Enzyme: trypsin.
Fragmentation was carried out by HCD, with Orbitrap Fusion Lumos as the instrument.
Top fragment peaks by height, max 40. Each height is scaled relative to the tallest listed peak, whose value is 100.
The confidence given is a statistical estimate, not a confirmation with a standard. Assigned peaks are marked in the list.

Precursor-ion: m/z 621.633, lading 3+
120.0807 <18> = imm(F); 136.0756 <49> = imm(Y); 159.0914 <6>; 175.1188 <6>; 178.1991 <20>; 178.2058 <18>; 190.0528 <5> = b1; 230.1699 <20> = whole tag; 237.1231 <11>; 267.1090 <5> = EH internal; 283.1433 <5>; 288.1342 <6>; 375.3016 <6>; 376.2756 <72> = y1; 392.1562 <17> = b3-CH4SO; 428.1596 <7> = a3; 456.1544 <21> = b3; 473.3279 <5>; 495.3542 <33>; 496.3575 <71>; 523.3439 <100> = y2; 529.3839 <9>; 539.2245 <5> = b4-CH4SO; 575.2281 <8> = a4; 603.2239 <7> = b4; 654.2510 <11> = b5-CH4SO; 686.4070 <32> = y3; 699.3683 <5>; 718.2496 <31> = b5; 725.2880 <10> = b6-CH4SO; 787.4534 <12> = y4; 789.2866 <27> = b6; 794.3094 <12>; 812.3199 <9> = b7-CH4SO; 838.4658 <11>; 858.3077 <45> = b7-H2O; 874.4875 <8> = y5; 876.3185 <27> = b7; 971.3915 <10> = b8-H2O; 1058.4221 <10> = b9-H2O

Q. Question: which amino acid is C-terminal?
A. It is lysine (K).

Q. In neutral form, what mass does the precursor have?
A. The calculation (m/z − 1.00728) × 3 returns 1861.877 Da.

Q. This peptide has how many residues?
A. It contains 13 residues.

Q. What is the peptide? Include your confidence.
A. (+42.01)-M(+15.99)EHFDASLSTYFK(+229.16)
Posterior probability: 0.99